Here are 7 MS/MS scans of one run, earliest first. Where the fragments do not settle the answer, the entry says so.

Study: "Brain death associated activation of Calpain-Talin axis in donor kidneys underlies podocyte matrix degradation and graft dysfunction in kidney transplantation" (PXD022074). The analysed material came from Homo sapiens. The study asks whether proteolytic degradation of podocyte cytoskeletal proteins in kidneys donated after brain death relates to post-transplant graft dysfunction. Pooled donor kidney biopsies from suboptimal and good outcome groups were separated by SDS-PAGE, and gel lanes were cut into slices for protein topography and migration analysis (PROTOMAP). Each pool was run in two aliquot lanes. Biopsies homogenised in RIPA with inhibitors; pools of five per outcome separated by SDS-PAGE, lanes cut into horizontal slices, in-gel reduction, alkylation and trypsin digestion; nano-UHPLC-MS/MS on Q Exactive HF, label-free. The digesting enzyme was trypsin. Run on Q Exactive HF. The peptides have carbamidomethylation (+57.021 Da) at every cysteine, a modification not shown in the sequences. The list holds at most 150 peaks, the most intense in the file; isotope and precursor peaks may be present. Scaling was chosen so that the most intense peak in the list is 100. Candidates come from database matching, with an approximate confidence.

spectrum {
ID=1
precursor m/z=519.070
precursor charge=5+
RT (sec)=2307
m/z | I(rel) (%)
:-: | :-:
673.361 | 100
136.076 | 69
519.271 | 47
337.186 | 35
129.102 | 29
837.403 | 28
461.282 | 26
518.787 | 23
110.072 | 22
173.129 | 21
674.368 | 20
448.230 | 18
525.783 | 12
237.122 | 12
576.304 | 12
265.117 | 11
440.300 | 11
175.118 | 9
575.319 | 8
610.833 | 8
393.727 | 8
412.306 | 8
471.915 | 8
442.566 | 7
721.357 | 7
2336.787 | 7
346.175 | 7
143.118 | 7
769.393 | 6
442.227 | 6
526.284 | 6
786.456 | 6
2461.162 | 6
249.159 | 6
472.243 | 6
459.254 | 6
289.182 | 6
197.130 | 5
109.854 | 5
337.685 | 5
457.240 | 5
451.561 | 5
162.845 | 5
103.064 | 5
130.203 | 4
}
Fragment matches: no ion series assigned
Leading candidate: no confident match
Precursor neutral mass: 2590.314 Da

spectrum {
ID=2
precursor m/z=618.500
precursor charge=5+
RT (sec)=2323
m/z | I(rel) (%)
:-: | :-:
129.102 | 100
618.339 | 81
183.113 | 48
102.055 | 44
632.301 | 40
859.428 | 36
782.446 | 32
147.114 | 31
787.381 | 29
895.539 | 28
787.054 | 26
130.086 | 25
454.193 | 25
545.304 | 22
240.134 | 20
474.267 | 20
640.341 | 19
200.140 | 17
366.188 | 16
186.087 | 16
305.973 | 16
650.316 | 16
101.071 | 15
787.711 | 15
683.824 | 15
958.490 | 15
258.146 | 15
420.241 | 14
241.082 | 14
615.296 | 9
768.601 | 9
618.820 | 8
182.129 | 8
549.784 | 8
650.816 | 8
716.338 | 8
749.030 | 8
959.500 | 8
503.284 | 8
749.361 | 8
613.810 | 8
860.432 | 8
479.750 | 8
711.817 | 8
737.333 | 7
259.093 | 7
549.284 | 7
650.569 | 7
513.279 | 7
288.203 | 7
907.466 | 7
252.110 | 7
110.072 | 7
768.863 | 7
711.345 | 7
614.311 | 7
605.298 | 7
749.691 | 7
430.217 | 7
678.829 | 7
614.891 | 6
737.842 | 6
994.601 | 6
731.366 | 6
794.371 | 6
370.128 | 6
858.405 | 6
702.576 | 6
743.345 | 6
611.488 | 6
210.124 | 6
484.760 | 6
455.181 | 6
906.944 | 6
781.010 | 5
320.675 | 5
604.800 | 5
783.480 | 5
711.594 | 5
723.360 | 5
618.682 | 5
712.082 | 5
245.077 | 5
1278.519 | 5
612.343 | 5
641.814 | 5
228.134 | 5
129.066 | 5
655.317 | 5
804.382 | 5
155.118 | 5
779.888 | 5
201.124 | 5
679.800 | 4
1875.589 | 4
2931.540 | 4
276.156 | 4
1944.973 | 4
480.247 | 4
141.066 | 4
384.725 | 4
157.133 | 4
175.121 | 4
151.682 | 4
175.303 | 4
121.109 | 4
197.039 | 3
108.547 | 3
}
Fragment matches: a1 101.071, imm(E) 102.055, imm(H) 110.072, y1-H2O 129.102, y1-NH3 130.086, y1 147.114, internal-GLS-H2O 240.134, b2-NH3 241.082, internal-GLS 258.146, y7^2 430.217, b4-NH3 454.193, y8^2 479.750, y8^2 isotope 480.247, y5-NH3 545.304, y10-H2O^2 549.784, p-H2O^5 614.891, y7 859.428, y7 isotope 860.432, y8 958.490, y8 isotope 959.500
Leading candidate: QQ(+0.98)NVDQAVATLQGEGLSMTGTVCHVGKMK, tentative; QQN(+0.98)VDQAVATLQGEGLSMTGTVCHVGKMK, speculative
Precursor neutral mass: 3087.464 Da

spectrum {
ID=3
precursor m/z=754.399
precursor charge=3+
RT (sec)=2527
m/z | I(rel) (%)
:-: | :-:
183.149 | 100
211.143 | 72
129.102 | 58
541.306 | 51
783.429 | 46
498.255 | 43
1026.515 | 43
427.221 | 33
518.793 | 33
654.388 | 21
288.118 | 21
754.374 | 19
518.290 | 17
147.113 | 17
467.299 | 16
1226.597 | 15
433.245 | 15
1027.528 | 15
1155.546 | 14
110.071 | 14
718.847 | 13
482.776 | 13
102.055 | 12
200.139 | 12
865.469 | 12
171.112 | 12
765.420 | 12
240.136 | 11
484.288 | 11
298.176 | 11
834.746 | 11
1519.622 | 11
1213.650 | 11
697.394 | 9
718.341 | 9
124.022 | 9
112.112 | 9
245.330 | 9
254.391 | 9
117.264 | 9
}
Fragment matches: imm(E) 102.055, imm(H) 110.071, a1 112.112, y1-H2O 129.102, y1 147.113, internal-AV 171.112, a2 183.149, internal-AK 200.139, b2 211.143, internal-PAA 240.136, internal-ASE 288.118, b3 298.176, b4 427.221, b9^2 433.245, b10^2 482.776, y4 484.288, b5 498.255, b11^2 518.290, y5 541.306, y6 654.388, y7-H2O 765.420, y7 783.429, b9 865.469, y9 1026.515, y10 1155.546, y11 1226.597
Leading candidate: (+26.02)-LASEAKPAAVAAENEEIGSHIK, good
Calculated monoisotopic mass: 2260.1699 Da; Matched intensity: 79%; Cleavages seen: 14 of 21; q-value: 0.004; Precursor neutral mass: 2260.175 Da

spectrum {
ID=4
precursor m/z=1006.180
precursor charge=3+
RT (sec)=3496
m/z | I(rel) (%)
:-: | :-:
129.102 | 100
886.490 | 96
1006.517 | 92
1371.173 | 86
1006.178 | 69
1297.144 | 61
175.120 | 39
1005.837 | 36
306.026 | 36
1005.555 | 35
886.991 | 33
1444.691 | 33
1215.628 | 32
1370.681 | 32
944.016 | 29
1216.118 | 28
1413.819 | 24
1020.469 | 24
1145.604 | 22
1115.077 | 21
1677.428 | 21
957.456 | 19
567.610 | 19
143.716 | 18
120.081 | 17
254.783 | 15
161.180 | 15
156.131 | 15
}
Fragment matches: imm(F) 120.081, y1 175.120, y15^2 886.490, y15^2 isotope 886.991, y16^2 944.016, y21^2 1215.628, y22^2 1297.144, y23^2 1370.681, y23^2 isotope 1371.173, y12 1413.819
Leading candidate: KFFYSDQNVDSRDPVQLNLLYVQAR via the M+1 peak, speculative; KFFYSDQN(+0.98)VDSRDPVQLNLLYVQAR, speculative; KFFYSDQ(+0.98)NVDSRDPVQLNLLYVQAR, speculative
Precursor neutral mass: 3015.518 Da (M+1 peak)

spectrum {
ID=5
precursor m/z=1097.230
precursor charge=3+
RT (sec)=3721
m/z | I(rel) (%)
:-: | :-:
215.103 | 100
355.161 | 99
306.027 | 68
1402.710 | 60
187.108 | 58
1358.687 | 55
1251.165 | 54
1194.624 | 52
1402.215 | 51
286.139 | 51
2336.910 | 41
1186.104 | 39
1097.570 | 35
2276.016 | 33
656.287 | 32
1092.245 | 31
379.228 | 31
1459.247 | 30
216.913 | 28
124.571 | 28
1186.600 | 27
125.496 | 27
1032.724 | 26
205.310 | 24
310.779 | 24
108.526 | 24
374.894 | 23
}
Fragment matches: a2 187.108, b2 215.103, b3 286.139, b4-H2O 355.161, y20-NH3^2 1186.104, y20-NH3^2 isotope 1186.600, y20^2 1194.624, y21^2 1251.165, y24^2 1402.215, y24^2 isotope 1402.710
Leading candidate: DVASLSSQLQDTQELLQEETRQKLNVSTK via the M+1 peak, tentative
Precursor neutral mass: 3288.668 Da (M+1 peak)

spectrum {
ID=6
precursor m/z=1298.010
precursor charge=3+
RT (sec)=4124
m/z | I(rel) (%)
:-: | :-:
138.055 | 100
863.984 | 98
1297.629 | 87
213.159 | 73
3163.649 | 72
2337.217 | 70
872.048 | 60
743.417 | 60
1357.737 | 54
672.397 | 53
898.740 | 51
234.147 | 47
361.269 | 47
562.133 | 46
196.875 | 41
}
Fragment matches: y2 234.147, y6 672.397, y7 743.417, y17^2 863.984
Leading candidate: YTPTQQGNMQVLVTYGGDPIPKSPFTVGVAAPLDLSK via the M+2 peak, tentative; YTPTQQGN(+0.98)MQVLVTYGGDPIPKSPFTVGVAAPLDLSK via the M+1 peak, speculative
Either deamidation, or the instrument picked a heavier isotope.
Precursor neutral mass: 3891.008 Da (M+2 peak)

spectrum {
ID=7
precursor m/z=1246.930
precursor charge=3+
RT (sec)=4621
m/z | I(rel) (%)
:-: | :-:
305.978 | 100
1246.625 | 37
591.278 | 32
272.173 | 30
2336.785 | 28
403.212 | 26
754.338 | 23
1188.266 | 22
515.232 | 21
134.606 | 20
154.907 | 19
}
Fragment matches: y2 272.173, y3 403.212, y5 591.278, y6 754.338
Leading candidate: DINKVAEDLESEGLMAEEVQAVQQQEVYGMMPR via the M+2 peak, tentative
Precursor neutral mass: 3737.768 Da (M+2 peak)